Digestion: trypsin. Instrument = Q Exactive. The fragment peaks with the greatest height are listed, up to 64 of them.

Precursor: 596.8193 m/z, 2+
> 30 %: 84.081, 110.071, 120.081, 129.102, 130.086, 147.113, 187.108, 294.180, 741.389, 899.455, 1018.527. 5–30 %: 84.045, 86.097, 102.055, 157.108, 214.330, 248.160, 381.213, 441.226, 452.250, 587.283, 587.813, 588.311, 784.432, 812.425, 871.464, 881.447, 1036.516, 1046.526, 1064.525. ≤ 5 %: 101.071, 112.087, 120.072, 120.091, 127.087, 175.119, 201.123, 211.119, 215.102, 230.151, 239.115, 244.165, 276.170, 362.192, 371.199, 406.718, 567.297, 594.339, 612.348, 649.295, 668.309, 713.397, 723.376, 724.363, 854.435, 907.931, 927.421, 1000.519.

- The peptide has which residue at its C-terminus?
  Lysine, K.

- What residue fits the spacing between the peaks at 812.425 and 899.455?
  Peak-to-peak difference 87.030; matches serine (S), residue mass 87.032.

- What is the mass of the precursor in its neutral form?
  Multiplying (m/z − 1.00728) by 2 gives a neutral mass of 1191.624 Da.

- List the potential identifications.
  RPGLTSEASFK
Conf.: almost certain

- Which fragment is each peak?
  immonium E-18 (84.05); immonium K-17 (84.08); immonium L/I (86.10); immonium E (102.06); immonium R-17 (112.09); immonium F (120.08); y1-18 (129.10); y1-17 (130.09); y1 (147.11); y2-18 (276.17); y2 (294.18); b7-18^2+ (362.19); b7^2+ (371.20); y3 (381.21); b8^2+ (406.72); b9-18^2+ (441.23); y4 (452.25); prec-18^2+ (587.81); prec-17^2+ (588.31); b6-18 (594.34); b6 (612.35); a7 (713.40); b7-18 (723.38); b7-17 (724.36); b7 (741.39); a8 (784.43); b8 (812.43); a9 (871.46); b9-18 (881.45); b9 (899.46); y10-18 (1018.53); b10 (1046.53)

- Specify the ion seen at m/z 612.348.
  m/z 612.348: b6, the first 6 residues (RPGLTS), charge 1+.

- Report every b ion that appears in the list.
  b6, b7, b8, b9 and b10.

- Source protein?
  Glucose-6-phosphate isomerase (DPMN_173383, A0A9D4E2K9), residues 6 to 16.

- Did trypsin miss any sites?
  There are none.